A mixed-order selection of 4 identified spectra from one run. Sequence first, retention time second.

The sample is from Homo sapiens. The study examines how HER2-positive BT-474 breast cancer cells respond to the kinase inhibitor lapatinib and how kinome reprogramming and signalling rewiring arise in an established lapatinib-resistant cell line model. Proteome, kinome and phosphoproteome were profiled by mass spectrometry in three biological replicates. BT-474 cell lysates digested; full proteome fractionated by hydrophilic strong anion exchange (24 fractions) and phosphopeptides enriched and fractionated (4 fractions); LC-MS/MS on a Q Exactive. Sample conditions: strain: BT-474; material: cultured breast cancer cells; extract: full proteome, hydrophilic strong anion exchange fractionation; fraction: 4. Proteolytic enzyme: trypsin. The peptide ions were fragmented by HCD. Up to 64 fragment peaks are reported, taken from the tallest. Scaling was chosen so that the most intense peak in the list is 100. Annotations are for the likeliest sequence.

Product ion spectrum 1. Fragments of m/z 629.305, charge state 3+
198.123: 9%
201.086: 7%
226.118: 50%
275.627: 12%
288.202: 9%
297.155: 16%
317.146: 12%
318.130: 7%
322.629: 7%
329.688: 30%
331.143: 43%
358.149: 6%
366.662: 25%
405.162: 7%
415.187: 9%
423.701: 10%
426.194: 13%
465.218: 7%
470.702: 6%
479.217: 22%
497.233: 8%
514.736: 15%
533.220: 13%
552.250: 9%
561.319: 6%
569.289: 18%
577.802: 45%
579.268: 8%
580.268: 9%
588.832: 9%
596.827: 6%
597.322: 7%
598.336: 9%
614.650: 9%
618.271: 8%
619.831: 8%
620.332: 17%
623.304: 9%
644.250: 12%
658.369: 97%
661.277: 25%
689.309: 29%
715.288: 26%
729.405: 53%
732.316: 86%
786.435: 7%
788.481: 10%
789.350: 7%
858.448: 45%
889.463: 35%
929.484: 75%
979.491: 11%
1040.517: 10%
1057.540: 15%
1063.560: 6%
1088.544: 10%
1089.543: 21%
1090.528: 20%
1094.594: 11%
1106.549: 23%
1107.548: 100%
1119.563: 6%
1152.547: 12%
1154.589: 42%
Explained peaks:
- y2 +LR, 288.20
- y4 +C[Carbamidomethyl]L, 561.32
- y5 +P, 658.37
- y5++, 329.69
- y6 +A, 729.41
- y7 +E, 858.45
- y8 +A, 929.48
- y9 +Q, 1057.54
- y10 +P, 1154.59
- y10++, 577.80
- b2 +[Carbamyl]-HH, 318.13
- b3 +S, 405.16
- b4 +Q, 533.22
- b5 +Q, 661.28
- b5++, 331.14
- b6 +A, 732.32
- b6++, 366.66
- b7++ +P, 415.19
- b8++ +Q, 479.22
- b9++ +A, 514.74
- y9-NH3, 1040.52
- y10-NH3++, 569.29
- b5-NH3, 644.25
- b5-NH3++, 322.63
- b6-NH3, 715.29
- b6-NH3++, 358.15
- b8-NH3++, 470.70
- precursor-H2O+++, 623.30
- int(PQ-CO), 198.12
- int(AE), 201.09
- int(PQ), 226.12
- int(QAP), 297.16
- int(PQAE), 426.19
- int(PQAEA), 497.23
Suggested sequence: [Carbamyl]-HHSQQAPQAEAPC[Carbamidomethyl]LLR (0.99)
RT (min): 33.9

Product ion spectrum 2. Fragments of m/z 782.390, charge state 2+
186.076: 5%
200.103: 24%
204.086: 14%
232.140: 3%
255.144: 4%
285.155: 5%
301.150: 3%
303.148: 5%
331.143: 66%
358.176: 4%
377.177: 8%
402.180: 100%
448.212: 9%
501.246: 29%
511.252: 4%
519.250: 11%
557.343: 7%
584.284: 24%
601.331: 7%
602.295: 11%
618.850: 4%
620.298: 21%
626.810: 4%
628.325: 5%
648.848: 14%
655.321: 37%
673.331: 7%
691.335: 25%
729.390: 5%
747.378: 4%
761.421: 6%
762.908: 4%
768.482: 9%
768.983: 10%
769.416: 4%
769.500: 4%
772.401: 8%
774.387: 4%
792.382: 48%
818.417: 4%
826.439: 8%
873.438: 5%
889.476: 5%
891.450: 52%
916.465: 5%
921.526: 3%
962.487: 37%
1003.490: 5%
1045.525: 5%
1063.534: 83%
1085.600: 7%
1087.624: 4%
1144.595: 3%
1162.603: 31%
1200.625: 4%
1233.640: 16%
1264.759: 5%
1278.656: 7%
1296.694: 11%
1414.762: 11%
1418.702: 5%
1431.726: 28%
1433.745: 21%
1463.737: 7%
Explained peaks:
- y3 +SDR, 377.18
- y4 +A, 448.21
- y5 +A, 519.25
- y6 +T, 620.30
- y7 +A, 691.34
- y8 +T, 792.38
- y9 +V, 891.45
- y10 +A, 962.49
- y11 +T, 1063.53
- y12 +V, 1162.60
- y13 +A, 1233.64
- y15 +VM, 1463.74
- b2 +[Carbamyl]-GV, 200.10
- b3 +M, 331.14
- b4 +A, 402.18
- b5 +V, 501.25
- b6 +T, 602.30
- b7 +A, 673.33
- b8 +V, 772.40
- b11 +TAT, 1045.53
- y12-H2O, 1144.60
- b6-H2O, 584.28
- b7-H2O, 655.32
- a3, 303.15
Suggested sequence: [Carbamyl]-GVMAVTAVTATAASDR (0.99)
RT (min): 60.2

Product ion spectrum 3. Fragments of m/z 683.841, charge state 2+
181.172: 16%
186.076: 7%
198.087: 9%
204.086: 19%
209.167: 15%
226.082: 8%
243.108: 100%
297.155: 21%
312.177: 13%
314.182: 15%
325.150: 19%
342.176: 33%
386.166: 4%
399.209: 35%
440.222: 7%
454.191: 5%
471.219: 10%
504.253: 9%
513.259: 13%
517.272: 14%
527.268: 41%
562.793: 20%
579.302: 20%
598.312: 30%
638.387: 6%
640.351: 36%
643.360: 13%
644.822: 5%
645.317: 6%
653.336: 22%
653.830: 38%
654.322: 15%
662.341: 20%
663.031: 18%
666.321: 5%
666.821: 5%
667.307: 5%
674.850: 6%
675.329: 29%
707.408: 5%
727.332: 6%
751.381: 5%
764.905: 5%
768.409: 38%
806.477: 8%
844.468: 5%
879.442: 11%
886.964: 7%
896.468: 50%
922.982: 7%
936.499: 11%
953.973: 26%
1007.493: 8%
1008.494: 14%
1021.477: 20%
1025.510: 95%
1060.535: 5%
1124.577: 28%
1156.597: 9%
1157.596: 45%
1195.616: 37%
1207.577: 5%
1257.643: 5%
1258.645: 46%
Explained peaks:
- y2 +HR, 312.18
- y3 +S, 399.21
- y4 +Q, 527.27
- y5 +I, 640.35
- y6 +Q, 768.41
- y7 +Q, 896.47
- y8 +E, 1025.51
- y8++, 513.26
- y9 +V, 1124.58
- y9++, 562.79
- y10 +A, 1195.62
- y10++, 598.31
- b2 +[Carbamyl]-QA, 243.11
- b3 +V, 342.18
- b4 +E, 471.22
- b6 +QQ, 727.33
- y6-NH3, 751.38
- y7-NH3, 879.44
- y7-NH3++, 440.22
- y8-H2O, 1007.49
- y8-H2O++, 504.25
- b2-NH3, 226.08
- b3-NH3, 325.15
- b4-NH3, 454.19
- a3, 314.18
- precursor-NH3++, 675.33
- int(EQQ), 386.17
Suggested sequence: [Carbamyl]-QAVEQQIQSHR (0.99)
RT (min): 31.0

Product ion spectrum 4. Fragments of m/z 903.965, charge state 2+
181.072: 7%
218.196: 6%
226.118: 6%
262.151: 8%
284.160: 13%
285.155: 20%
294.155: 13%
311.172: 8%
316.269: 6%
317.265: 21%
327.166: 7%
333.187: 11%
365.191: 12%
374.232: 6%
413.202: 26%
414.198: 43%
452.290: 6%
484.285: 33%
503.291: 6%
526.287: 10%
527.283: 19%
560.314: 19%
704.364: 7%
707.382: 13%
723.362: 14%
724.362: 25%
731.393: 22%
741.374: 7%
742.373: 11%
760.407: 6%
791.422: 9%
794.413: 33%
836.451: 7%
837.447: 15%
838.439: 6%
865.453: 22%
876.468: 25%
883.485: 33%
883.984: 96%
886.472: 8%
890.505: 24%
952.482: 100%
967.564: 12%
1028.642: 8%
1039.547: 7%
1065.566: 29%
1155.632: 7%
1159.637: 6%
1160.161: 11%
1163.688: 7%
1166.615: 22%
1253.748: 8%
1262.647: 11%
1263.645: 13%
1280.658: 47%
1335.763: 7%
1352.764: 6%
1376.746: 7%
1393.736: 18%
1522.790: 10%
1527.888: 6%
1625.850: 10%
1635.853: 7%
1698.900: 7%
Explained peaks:
- y2 +SR, 262.15
- y3 +A, 333.19
- y5 +GL, 503.29
- y6 +G, 560.31
- y7 +F, 707.38
- y8 +S, 794.41
- y9 +A, 865.45
- y10 +S, 952.48
- y11 +I, 1065.57
- y12 +T, 1166.62
- y13 +N, 1280.66
- y14 +I, 1393.74
- y15 +E, 1522.79
- y16 +I, 1635.85
- b2 +[Carbamyl]-QI, 285.16
- b3 +E, 414.20
- b4 +I, 527.28
- b6 +NT, 742.37
- y13-H2O, 1262.65
- b6-H2O, 724.36
- b7-H2O, 837.45
- y13-H2O 13C, 1263.65
Suggested sequence: [Carbamyl]-QIEINTISASFGGLASR (0.99)
RT (min): 75.0